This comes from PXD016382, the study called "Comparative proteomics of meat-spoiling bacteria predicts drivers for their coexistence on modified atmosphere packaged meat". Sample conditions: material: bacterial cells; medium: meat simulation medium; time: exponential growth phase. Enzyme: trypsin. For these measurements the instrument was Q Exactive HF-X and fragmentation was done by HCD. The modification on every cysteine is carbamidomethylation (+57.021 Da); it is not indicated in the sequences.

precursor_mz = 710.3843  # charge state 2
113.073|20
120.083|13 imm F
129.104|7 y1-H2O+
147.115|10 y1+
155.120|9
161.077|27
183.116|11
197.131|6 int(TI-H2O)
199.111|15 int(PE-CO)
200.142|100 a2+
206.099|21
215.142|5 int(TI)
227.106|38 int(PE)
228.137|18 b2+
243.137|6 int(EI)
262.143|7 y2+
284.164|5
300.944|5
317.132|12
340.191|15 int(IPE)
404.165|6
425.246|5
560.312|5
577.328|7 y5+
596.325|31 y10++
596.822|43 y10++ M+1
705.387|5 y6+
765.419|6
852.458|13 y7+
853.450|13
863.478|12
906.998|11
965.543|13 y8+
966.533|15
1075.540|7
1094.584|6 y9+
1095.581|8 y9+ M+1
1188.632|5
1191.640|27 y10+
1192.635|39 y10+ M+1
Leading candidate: NIPEIFQTTIDK via the M+1 peak
Confidence: 70%
Runners-up: N[Deamidated]IPEIFQTTIDK (prob. 5%)